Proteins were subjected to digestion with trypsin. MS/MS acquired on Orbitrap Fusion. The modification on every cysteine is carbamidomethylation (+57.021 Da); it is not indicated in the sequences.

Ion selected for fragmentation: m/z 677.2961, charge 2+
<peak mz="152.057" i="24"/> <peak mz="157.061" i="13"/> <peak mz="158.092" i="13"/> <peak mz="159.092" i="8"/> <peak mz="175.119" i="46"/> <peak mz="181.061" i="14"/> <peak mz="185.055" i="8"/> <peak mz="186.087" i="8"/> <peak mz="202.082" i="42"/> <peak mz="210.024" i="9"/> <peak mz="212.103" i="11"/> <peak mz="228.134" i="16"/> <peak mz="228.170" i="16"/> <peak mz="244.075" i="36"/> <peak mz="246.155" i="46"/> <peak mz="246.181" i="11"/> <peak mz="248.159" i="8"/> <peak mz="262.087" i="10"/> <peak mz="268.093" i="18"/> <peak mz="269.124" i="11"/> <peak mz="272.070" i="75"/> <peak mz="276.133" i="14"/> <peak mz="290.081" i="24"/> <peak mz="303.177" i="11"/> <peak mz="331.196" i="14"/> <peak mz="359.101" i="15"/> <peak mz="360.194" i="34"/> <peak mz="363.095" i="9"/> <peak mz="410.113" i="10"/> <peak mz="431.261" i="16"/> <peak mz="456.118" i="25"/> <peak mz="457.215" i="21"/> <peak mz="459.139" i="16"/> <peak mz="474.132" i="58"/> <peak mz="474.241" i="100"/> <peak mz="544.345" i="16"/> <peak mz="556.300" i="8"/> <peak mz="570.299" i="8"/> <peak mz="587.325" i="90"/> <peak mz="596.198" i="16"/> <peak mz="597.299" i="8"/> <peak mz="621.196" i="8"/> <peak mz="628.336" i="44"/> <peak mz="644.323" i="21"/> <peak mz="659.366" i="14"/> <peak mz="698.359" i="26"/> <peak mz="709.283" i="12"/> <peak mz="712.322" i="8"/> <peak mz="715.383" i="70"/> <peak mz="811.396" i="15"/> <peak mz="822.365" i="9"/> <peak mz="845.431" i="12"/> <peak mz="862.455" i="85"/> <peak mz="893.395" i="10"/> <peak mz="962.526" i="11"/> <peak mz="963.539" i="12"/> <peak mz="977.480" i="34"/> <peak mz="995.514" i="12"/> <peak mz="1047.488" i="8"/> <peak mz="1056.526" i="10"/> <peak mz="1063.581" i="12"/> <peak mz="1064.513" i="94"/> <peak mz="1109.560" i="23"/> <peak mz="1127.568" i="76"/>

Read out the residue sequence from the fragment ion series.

The uncharged mass of the precursor at m/z 677.2961 (2+) is 1352.578 Da.

Series: y; read from: C-terminus; start: water plus a proton (19.018):
y1 175.119: +156.101 = R
y2 303.177: +128.058 = Q
y4 474.241: +171.064 = perhaps G + N (order unknown)
y5 587.325: +113.084 = L/I
y6 715.383: +128.058 = Q
y7 862.455: +147.072 = F
y8 977.480: +115.025 = D
y9 1064.513: +87.033 = S
MH+ - last y ion: 289.07 = perhaps C(+57.02) + E (order unknown)

From these steps alone: [289.07]SDFQL[171.064]QR. I and L are not distinguished.

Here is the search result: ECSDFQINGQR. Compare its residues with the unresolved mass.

EC(cam) accounts for the 289.07 gap (calc. 289.073).
NG accounts for the 171.064 gap (calc. 171.064).
Calculated mass 1352.578 Da; observed 1352.578 Da.

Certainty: very high, 99%
Peak labels:
- y1-NH3, 158.092
- y1, 175.119
- int(GQ), 186.087
- int(IN), 228.134
- a2, 262.087
- b2-H2O, 272.070
- int(FQ), 276.133
- b2, 290.081
- y2, 303.177
- b3-H2O, 359.101
- int(CSD), 363.095
- y4-NH3, 457.215
- b4-H2O, 474.132
- y4, 474.241
- y5-NH3, 570.299
- y5, 587.325
- b5-H2O, 621.196
- y6-NH3, 698.359
- y6, 715.383
- y7-NH3, 845.431
- y7, 862.455
- y8, 977.480
- y9-NH3, 1047.488
- y9, 1064.513